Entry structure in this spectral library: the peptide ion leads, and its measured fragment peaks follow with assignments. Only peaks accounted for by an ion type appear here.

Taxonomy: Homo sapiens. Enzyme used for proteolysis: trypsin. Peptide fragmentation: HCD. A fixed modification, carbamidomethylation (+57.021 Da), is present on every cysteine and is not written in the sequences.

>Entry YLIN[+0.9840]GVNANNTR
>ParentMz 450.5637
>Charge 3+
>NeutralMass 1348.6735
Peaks
peak 960.451 / 12 y9
peak 943.423 / 8 y9-NH3
peak 689.332 / 36 y6
peak 672.305 / 18 y6-NH3
peak 575.289 / 37 y5
peak 562.288 / 6 b5
peak 558.263 / 7 y5-NH3
peak 534.291 / 5 a5
peak 504.252 / 46 y4
peak 487.225 / 13 y4-NH3
peak 390.209 / 26 y3
peak 373.182 / 9 y3-NH3
peak 286.139 / 6 internal-IN[+0.9840]G
peak 277.154 / 37 b2
peak 276.166 / 12 y2
peak 272.123 / 10 internal-N[+0.9840]GV
peak 249.159 / 69 a2
peak 227.175 / 5 internal-LI
peak 214.118 / 5 internal-VN
peak 199.180 / 10 internal-LI-CO
peak 186.124 / 5 internal-VN-CO
peak 186.087 / 10 internal-NA
peak 175.119 / 26 y1
peak 173.056 / 5 internal-N[+0.9840]G
peak 158.092 / 12 y1-NH3
peak 136.076 / 100 Y immonium
Estimated confidence: secure

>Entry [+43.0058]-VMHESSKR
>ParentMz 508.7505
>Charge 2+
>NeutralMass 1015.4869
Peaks
peak 743.380 / 100 y6
peak 726.353 / 9 y6-NH3
peak 725.370 / 4 y6-H2O
peak 606.320 / 76 y5
peak 589.291 / 4 y5-NH3
peak 588.310 / 8 y5-H2O
peak 540.224 / 2 b4
peak 477.278 / 46 y4
peak 460.251 / 5 y4-NH3
peak 459.267 / 2 y4-H2O
peak 411.181 / 10 b3
peak 393.170 / 4 b3-H2O
peak 390.246 / 5 y3
peak 373.219 / 2 y3-NH3
peak 372.193 / 27 y6++
peak 363.679 / 1 y6-NH3++
peak 363.188 / 2 y6-H2O++
peak 354.141 / 3 internal-HES
peak 336.131 / 1 internal-HES-H2O
peak 303.214 / 3 y2
peak 286.188 / 2 y2-NH3
peak 274.122 / 12 b2
peak 267.109 / 18 internal-HE
peak 249.098 / 3 internal-HE-H2O
peak 246.127 / 7 a2
peak 239.114 / 8 internal-HE-CO
peak 216.134 / 2 internal-SK
peak 175.119 / 33 y1
peak 158.092 / 2 y1-NH3
peak 112.087 / 1 R-NH3 immonium
peak 110.071 / 49 H immonium
Estimated confidence: secure

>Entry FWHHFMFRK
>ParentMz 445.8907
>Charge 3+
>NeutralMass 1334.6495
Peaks
peak 865.449 / 29 y6
peak 848.423 / 4 y6-NH3
peak 728.391 / 38 y5
peak 711.369 / 5 y5-NH3
peak 608.270 / 3 b4
peak 594.795 / 3 y8++
peak 581.324 / 20 y4
peak 501.757 / 11 y7++
peak 471.214 / 7 b3
peak 461.203 / 4 internal-WHH
peak 450.282 / 12 y3
peak 433.226 / 18 y6++
peak 306.160 / 17 a2
peak 159.092 / 14 W immonium
peak 129.102 / 6 y1-H2O
peak 120.081 / 100 F immonium
peak 110.072 / 39 H immonium
Estimated confidence: secure

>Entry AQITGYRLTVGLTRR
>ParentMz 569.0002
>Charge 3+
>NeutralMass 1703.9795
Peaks
peak 808.965 / 12 y14-NH3++
peak 753.449 / 56 y13++
peak 744.937 / 40 y13-NH3++
peak 744.443 / 10 y13-H2O++
peak 701.440 / 3 y6
peak 696.907 / 50 y12++
peak 688.395 / 38 y12-NH3++
peak 646.384 / 17 y11++
peak 637.871 / 15 y11-NH3++
peak 602.377 / 6 y5
peak 585.353 / 4 y5-NH3
peak 563.325 / 15 prec-NH3+++
peak 562.996 / 4 prec-H2O+++
peak 545.322 / 14 y14+++
peak 502.635 / 12 y13+++
peak 313.185 / 4 b3
peak 215.139 / 4 internal-IT
peak 200.103 / 100 b2
peak 197.128 / 5 internal-IT-H2O
peak 183.076 / 39 b2-NH3
peak 175.119 / 64 y1
peak 172.108 / 7 a2
peak 136.076 / 12 Y immonium
Estimated confidence: secure

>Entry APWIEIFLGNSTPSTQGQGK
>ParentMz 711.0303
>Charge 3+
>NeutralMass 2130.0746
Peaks
peak 1027.556 / 5 b9
peak 970.533 / 9 b8
peak 903.452 / 6 y9
peak 857.455 / 23 b7
peak 802.404 / 100 y8
peak 784.387 / 9 y8-H2O
peak 705.351 / 19 y7
peak 639.349 / 6 internal-PWIEI
peak 618.320 / 18 y6
peak 599.278 / 4 internal-PSTQGQ
peak 597.304 / 12 b5
peak 526.266 / 12 internal-PWIE
peak 517.272 / 4 y5
peak 503.287 / 3 internal-IEIF
peak 500.246 / 7 y5-NH3
peak 468.259 / 6 b4
peak 452.230 / 3 y9++
peak 443.225 / 3 y9-H2O++
peak 440.266 / 7 a4
peak 401.705 / 33 y8++
peak 397.223 / 11 internal-PWI
peak 389.214 / 19 y4
peak 372.189 / 5 y4-NH3
peak 355.176 / 14 b3
peak 315.165 / 3 y3-NH3
peak 300.170 / 3 internal-WI
peak 284.139 / 21 internal-PW
peak 272.175 / 9 internal-WI-CO
peak 261.160 / 6 internal-IF
peak 256.144 / 7 internal-PW-CO
peak 243.133 / 5 internal-IE
peak 233.164 / 6 internal-IF-CO
peak 204.134 / 9 y2
peak 202.081 / 3 internal-NS
peak 186.124 / 3 y2-H2O
peak 185.092 / 5 internal-PS
peak 169.097 / 7 b2
peak 159.091 / 14 W immonium
peak 157.097 / 5 internal-PS-CO
peak 141.102 / 8 a2
peak 129.102 / 5 y1-H2O
peak 120.081 / 12 F immonium
Estimated confidence: secure